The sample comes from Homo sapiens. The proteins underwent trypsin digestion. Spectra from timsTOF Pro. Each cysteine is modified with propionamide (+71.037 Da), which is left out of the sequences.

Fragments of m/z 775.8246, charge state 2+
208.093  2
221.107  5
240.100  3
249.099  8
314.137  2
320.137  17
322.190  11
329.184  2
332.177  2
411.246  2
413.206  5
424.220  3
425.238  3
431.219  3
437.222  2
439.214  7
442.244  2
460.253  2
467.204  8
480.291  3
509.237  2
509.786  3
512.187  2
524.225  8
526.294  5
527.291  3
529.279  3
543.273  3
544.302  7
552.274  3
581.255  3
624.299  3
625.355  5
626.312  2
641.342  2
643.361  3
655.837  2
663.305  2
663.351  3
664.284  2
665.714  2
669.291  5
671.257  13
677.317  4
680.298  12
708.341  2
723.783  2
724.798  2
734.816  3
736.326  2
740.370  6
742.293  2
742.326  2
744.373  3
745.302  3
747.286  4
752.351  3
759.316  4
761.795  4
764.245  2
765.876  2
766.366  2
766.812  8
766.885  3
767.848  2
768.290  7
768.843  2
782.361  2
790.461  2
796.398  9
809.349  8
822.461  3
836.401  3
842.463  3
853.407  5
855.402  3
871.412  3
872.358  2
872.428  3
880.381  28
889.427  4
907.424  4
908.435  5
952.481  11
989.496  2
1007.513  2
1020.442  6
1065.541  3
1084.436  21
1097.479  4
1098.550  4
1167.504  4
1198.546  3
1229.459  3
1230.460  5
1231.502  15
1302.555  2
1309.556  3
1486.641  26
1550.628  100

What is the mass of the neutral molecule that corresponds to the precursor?
Taking the proton mass 1.00728 off the m/z and then multiplying by 2 gives 1549.635 Da.

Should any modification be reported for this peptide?
Yes. Present: cyclisation to pyroglutamate on the N-terminus and oxidation on M6.

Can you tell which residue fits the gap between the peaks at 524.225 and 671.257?
The interval measures 147.032 and matches methionine (M) with oxidation, residue mass 147.035.

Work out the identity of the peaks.
y_2 322.190
y_3 437.222
y_5 680.298
y_6 809.349
y_7 880.381
y_9 1084.436
y_10 1231.502
y_11 1302.555
b_2 249.099
b_3 320.137
b_4 467.204
b_5 524.225
b_6 671.257
b_7 742.293
b_11 1229.459
y_9-CH4SO 1020.442
y_10-CH4SO 1167.504
a_2 221.107
p-H2O²⁺ 766.812
p 1550.628

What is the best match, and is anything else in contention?
(-17.03)-QHAFGM(+15.99)AENEDFR - 99%